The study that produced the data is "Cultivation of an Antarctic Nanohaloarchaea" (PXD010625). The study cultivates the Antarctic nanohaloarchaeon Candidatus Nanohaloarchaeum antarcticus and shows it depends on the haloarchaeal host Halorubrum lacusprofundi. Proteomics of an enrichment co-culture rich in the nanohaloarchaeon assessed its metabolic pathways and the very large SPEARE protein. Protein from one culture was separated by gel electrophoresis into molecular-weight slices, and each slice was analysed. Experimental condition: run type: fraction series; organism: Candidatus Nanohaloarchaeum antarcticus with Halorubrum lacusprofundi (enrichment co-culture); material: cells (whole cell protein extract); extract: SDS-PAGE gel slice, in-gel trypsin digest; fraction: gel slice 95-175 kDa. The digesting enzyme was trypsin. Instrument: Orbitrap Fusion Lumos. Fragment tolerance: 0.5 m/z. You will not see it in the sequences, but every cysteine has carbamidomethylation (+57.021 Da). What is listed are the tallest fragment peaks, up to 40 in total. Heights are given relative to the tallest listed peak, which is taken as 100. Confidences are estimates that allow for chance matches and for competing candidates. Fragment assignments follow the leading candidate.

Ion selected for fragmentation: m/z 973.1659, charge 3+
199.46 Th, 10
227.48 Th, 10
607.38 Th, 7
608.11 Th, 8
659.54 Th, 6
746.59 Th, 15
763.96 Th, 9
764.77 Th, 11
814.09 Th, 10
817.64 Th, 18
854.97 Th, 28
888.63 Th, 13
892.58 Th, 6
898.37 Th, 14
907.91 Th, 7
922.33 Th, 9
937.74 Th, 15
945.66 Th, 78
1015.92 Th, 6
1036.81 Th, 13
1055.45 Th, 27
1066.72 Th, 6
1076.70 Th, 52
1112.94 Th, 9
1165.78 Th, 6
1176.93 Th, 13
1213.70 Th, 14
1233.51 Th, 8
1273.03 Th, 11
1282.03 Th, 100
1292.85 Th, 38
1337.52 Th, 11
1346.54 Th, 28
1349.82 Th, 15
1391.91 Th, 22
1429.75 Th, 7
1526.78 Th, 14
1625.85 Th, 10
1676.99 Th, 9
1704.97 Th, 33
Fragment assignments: 659.54 y6 | 746.59 y7 | 817.64 y8 | 888.63 y9 | 945.66 y10 | 1076.70 y11 | 1213.70 y12 | 607.38 y12^2+ | 1429.75 y14 | 1526.78 y15 | 763.96 y15^2+ | 1625.85 y16 | 1055.45 y20^2+ | 1112.94 y21^2+ | 1176.93 y22^2+ | 1233.51 y23^2+ | 1282.03 y24^2+ | 854.97 y24^3+ | 1346.54 y25^2+ | 1292.85 b11 | 1391.91 b12 | 1704.97 b15 | 1015.92 b18^2+ | 1273.03 y24-18^2+ | 1337.52 y25-18^2+ | 199.46 a2 | 1036.81 a9 | 227.48 b2 or b4^2+
Top hit: LLEPIQDVRIDVPSEHMGAASGEIQGR - 0.99
Chemical formula: C124H205N37O42S
Precursor mass error: -0.2 ppm
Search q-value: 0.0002